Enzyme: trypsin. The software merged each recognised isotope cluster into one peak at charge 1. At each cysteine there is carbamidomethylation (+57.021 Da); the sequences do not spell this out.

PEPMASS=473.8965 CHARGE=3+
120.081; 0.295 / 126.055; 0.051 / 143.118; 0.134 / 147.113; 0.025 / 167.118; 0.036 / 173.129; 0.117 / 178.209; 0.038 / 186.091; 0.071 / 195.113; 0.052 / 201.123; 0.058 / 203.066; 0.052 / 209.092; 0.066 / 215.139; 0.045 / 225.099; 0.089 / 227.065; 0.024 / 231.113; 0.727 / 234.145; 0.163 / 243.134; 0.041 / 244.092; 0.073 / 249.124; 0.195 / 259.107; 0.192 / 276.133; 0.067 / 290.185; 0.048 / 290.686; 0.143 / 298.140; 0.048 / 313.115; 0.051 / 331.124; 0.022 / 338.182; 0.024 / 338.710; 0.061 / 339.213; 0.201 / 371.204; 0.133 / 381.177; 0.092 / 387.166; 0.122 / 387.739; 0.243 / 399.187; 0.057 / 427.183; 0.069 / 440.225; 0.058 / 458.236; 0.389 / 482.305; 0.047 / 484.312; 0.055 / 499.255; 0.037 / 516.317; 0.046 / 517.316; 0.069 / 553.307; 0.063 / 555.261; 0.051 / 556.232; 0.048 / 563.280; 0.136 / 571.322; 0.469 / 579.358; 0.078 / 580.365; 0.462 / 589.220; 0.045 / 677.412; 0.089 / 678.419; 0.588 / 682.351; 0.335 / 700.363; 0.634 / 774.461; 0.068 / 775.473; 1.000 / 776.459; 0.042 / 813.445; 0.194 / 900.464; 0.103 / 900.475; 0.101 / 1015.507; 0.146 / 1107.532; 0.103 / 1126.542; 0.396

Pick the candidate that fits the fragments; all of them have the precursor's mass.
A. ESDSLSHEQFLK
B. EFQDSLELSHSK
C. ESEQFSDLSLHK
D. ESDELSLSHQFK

Option: B; peptide: EFQDSLELSHSK. b and y ion matches: 1 for A, 9 for B, 1 for C and 1 for D.

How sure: confident
Fragment ions:
immonium F 120.08
y1+ 147.11
internal SL-CO 173.13
internal SL 201.12
internal DS 203.07
internal LE-CO 215.14
internal SH 225.10
y2+ 234.15
internal LE 243.13
internal QD 244.09
a2+ 249.12
b2-H2O+ 259.11
internal FQ 276.13
internal QDS-H2O 313.12
internal QDS 331.12
internal LSH 338.18
y3+ 371.20
b3-H2O+ 387.17
y4-H2O+ 440.23
y4+ 458.24
y9-H2O++ 499.26
y5-H2O+ 553.31
y10-H2O++ 563.28
y5+ 571.32
b5-H2O+ 589.22
y6-H2O+ 682.35
y6+ 700.36
y7+ 813.45
y8+ 900.48
y9+ 1015.51
y10-NH3+ 1126.54